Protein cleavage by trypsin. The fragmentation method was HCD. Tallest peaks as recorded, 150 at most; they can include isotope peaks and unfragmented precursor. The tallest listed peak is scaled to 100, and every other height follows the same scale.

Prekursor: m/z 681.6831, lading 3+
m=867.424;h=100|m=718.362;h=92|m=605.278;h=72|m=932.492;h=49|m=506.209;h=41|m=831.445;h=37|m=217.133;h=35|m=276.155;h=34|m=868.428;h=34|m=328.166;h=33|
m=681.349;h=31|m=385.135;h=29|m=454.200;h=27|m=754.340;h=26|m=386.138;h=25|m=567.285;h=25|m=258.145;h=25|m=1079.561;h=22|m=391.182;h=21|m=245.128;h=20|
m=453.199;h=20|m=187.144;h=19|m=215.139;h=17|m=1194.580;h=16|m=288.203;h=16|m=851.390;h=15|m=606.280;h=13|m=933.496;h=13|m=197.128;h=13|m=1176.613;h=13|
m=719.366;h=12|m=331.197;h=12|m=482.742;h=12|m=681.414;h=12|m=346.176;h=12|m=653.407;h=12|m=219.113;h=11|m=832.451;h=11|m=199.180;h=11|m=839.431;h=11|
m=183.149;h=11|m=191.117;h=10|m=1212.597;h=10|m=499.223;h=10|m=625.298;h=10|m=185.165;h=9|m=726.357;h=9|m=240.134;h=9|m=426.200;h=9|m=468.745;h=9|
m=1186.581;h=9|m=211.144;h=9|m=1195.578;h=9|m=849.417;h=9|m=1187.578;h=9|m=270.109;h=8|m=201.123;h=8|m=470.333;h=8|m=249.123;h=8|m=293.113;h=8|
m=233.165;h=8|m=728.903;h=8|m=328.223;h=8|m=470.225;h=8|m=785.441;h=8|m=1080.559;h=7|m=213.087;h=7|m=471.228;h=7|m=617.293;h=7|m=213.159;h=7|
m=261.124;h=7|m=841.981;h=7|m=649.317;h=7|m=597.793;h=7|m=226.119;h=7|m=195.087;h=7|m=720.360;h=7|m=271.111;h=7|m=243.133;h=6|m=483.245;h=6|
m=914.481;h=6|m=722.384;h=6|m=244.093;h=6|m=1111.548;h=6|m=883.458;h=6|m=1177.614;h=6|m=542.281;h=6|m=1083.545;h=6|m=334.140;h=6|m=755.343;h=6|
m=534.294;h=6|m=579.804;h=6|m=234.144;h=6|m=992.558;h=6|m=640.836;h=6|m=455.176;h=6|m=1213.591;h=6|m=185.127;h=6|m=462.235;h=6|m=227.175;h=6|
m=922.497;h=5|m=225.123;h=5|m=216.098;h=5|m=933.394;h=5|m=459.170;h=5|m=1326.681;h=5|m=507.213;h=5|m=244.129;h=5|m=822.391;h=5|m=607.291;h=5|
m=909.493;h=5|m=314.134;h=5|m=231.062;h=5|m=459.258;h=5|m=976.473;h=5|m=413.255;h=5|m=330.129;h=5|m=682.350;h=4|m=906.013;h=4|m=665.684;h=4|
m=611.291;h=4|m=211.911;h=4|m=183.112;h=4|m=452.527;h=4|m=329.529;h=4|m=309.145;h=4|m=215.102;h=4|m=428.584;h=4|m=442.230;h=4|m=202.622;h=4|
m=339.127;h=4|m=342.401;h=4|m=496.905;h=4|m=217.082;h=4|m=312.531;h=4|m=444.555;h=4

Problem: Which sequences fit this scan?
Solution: FADKYELPFTLLVDDEK (confidence 99%)

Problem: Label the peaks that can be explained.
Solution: 183.149 (int(LP-CO)); 185.165 (int(LV-CO)); 187.144 (int(TL-CO)); 191.117 (a2); 197.128 (int(TL-H2O)); 199.180 (int(LL-CO)); 211.144 (int(LP)); 213.159 (int(LV)); 215.102 (int(VD)); 215.139 (int(TL)); 217.133 (int(PF-CO)); 219.113 (b2); 225.123 (int(EL-H2O)); 227.175 (int(LL)); 231.062 (int(DD)); 243.133 (int(EL)); 244.129 (int(DK)); 245.128 (int(PF)); 249.123 (int(FT)); 258.145 (y2-H2O); 276.155 (y2); 293.113 (int(YE)); 328.166 (int(PFT-H2O)); 328.223 (int(TLL)); 330.129 (int(VDD)); 334.140 (b3); 346.176 (int(PFT)); 391.182 (y3); 459.170 (int(VDDE)); 459.258 (int(LPFT)); 462.235 (b4); 482.742 (b8²⁺); 483.245 (b8²⁺ M+1); 506.209 (y4); 507.213 (y4 M+1); 534.294 (int(KYEL)); 579.804 (y10-H2O²⁺); 597.793 (b10-H2O²⁺); 605.278 (y5); 606.280 (y5 M+1); 607.291 (b5-H2O); 625.298 (b5); 718.362 (y6); 719.366 (y6 M+1); 754.340 (b6); 755.343 (b6 M+1); 831.445 (y7); 832.451 (y7 M+1); 839.431 (a7); 849.417 (b7-H2O); 867.424 (b7); 868.428 (b7 M+1); 914.481 (y8-H2O); 932.492 (y8); 933.496 (y8 M+1); 1079.561 (y9); 1080.559 (y9 M+1); 1083.545 (a9); 1111.548 (b9); 1176.613 (y10); 1177.614 (y10 M+1); 1194.580 (b10-H2O); 1195.578 (b10-H2O M+1); 1212.597 (b10); 1213.591 (b10 M+1)

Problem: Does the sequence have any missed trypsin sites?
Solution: 1 (after K4).